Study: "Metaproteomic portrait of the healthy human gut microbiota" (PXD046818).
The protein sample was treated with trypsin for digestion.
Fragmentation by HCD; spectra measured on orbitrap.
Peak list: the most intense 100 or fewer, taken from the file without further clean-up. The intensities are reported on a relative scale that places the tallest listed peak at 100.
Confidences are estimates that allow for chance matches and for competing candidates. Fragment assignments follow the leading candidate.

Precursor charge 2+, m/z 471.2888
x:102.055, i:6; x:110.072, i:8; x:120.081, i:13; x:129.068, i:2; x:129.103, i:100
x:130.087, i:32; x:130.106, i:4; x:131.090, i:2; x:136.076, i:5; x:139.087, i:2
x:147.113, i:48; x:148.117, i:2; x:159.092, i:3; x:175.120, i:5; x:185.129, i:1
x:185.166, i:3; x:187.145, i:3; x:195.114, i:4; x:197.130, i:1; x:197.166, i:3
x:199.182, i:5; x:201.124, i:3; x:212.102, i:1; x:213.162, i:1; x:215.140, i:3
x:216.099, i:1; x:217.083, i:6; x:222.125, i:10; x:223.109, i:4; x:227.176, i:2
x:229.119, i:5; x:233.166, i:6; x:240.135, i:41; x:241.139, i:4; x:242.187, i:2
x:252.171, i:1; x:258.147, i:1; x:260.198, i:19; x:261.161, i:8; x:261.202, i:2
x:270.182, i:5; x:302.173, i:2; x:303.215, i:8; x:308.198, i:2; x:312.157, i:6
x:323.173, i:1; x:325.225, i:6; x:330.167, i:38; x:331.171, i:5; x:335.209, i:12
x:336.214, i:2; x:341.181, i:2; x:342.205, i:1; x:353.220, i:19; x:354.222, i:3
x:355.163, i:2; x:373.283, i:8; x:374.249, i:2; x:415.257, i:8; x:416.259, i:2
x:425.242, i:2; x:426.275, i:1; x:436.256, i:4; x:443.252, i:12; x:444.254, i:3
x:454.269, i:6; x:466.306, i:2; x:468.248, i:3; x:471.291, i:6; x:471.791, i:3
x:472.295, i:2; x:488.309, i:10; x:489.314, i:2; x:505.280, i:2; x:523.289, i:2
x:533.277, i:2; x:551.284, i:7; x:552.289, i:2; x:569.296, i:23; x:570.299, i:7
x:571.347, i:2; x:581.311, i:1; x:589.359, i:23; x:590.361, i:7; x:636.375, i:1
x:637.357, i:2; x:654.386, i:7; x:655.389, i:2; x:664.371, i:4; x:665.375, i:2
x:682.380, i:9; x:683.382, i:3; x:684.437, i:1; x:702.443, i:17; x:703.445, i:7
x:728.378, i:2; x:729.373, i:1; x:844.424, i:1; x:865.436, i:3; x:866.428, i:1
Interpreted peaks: 147.113 y1; 260.198 y2; 373.283 y3; 488.309 y4; 589.359 y5; 702.443 y6; 240.135 b2; 353.220 b3; 454.269 b4; 569.296 b5; 682.380 b6; 129.103 y1-H2O; 130.087 y1-NH3; 242.187 y2-H2O; 571.347 y5-H2O; 684.437 y6-H2O; 222.125 b2-H2O; 223.109 b2-NH3; 335.209 b3-H2O; 436.256 b4-H2O; 551.284 b5-H2O; 664.371 b6-H2O; 325.225 a3; 426.275 a4; 654.386 a6; 471.291 parent 2+; 187.145 internal LT-CO; 197.130 internal LT-H2O; 199.182 internal LI-CO; 201.124 internal DL-CO; 215.140 internal LT; 217.083 internal TD; 227.176 internal LI; 229.119 internal DL; 312.157 internal LTD-H2O; 330.167 internal LTD; 342.205 internal DLI; 443.252 internal LTDL; 130.106 y1-H2O iso1; 131.090 y1-NH3 iso1; 148.117 y1 iso1; 241.139 b2 iso1; 261.202 y2 iso1; 331.171 internal LTD iso1; 336.214 b3-H2O iso1; 354.222 b3 iso1; 444.254 internal LTDL iso1; 471.791 parent 2+ iso1; 472.295 parent 2+ iso2; 489.314 y4 iso1; 552.289 b5-H2O iso1; 570.299 b5 iso1; 590.361 y5 iso1; 655.389 a6 iso1; 665.375 b6-H2O iso1; 683.382 b6 iso1; 703.445 y6 iso1
Rank 1: [Gln->pyro-Glu]-QKLTDLIK
Confidence: 99%
Modified residues: cyclisation to pyroglutamate on the N-terminus | Monoisotopic mass: 940.5593 Da | Explained intensity: 81% | Measured neutral mass: 940.563 Da | Stretches of unproven order: Q1-K2